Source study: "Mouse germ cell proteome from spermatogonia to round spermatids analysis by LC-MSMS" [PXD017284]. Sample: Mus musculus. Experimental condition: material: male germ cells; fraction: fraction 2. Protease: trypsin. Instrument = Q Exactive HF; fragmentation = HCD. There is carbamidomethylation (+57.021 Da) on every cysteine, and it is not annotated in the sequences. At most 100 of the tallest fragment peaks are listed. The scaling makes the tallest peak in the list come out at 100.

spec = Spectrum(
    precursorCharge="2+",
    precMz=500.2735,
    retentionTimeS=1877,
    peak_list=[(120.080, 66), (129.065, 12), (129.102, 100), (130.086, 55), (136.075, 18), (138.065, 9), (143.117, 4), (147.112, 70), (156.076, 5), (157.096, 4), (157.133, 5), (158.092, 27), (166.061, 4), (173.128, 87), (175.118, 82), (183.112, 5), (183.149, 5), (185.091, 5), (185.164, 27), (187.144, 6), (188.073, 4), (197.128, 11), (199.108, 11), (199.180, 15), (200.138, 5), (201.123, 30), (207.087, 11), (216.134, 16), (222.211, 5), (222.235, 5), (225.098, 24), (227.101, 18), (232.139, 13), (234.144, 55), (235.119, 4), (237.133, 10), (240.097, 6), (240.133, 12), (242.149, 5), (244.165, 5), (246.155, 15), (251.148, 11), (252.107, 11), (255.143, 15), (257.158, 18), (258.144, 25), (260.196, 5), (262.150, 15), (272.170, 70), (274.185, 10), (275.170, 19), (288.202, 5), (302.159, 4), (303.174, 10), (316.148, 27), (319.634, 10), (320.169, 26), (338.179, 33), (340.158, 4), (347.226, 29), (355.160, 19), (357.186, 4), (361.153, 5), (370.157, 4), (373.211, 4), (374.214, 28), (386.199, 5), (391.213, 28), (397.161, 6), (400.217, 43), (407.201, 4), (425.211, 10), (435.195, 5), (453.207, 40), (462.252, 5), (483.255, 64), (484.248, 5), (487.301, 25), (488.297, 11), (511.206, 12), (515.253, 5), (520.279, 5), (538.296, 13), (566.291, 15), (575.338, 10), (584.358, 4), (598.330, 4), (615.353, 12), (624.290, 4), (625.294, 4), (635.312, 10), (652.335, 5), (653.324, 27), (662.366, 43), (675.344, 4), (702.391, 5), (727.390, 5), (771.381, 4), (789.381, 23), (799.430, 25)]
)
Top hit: SLHSLDLSK
Chance of being right: 0.99
Theoretical neutral mass: 998.5397 Da
Mass error: -7.2 ppm
Matched intensity: 44%
Taxon: Mus musculus
Measured neutral mass: 998.532 Da
Residues whose order the peaks leave open: S1-L2
Fragment ions:
129.10 y1-H2O
130.09 y1-NH3
147.11 y1
173.13 a2
183.11 b2-H2O
201.12 b2
216.13 y2-H2O
234.14 y2
316.15 int. SLD
320.17 b3-H2O
338.18 b3
347.23 y3
391.21 y7-H2O++
400.22 y7++
407.20 b4-H2O
425.21 b4
453.21 int. HSLD
462.25 y4
538.30 b5
575.34 y5
635.31 b6-H2O
653.32 b6
662.37 y6
799.43 y7